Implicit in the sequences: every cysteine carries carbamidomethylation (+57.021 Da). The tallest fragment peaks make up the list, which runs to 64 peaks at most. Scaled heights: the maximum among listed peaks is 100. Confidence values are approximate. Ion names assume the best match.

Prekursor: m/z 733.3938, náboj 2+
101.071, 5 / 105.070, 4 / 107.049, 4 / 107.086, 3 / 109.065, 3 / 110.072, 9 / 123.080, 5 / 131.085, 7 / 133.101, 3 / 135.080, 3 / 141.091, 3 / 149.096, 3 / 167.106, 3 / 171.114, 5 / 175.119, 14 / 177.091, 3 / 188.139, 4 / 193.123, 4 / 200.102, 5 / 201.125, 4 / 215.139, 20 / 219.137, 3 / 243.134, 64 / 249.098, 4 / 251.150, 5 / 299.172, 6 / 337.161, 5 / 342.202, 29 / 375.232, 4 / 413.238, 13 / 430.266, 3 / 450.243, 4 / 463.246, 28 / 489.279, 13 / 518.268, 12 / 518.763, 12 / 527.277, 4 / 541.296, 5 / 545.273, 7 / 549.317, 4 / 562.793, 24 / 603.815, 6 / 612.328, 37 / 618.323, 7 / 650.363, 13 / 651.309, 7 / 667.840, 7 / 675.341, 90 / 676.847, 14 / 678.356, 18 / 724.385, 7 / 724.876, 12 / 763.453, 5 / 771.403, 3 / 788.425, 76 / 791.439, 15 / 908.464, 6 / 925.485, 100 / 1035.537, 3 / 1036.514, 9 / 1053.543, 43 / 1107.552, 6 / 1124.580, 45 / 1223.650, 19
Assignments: y1 175.119 | y3 450.243 | y9 1124.580 | y9^2 562.793 | y10 1223.650 | y10^2 612.328 | b2 243.134 | b3 342.202 | b5 527.277 | y9-NH3 1107.552 | y10-NH3^2 603.815 | a2 215.139 | prec-H2O^2 724.385 | prec-NH3^2 724.876 | immonium Q 101.071
Possible identities:
1. EIVGQVFKDFQR (prob. 60%)
2. IEVGQVFKDFQR (prob. 25%)
The order of two neighbouring residues is in doubt.

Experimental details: Sample origin: Saccharomyces cerevisiae. Sample details: material: mitochondria. Digest: trypsin. Spectra from Orbitrap Exploris 480.